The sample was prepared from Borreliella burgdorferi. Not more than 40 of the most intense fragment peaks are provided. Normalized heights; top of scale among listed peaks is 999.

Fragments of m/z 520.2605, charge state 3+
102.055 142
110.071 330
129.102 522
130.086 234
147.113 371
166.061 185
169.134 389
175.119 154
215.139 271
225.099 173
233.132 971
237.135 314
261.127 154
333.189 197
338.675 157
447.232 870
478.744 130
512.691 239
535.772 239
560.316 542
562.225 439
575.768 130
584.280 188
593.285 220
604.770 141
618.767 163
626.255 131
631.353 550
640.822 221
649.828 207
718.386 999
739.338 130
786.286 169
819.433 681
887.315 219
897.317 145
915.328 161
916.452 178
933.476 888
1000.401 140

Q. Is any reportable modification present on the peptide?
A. Yes. Modification(s): oxidation on M1 and deamidation on N4.

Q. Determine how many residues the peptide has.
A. It has 14 residues.

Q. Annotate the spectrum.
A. 175.119 y1 +R | 333.189 y3 +AS | 447.232 y4 +N | 560.316 y5 +I | 631.353 y6 +A | 718.386 y7 +S | 819.433 y8 +T | 933.476 y9 +N | 535.772 y10^2 +H | 593.285 y11^2 +N[Deamidated] | 649.828 y12^2 +I | 261.127 b2 +M[Oxidation]I | 916.452 y9-17 | 584.280 y11-18^2 | 233.132 a2 | 110.071 immonium H

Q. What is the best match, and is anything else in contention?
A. M[Oxidation]IIN[Deamidated]HNTSAINASR [high, 98%]

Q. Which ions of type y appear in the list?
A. y1, y3, y4, y5, y6, y7, y8, y9, y10, y11 and y12.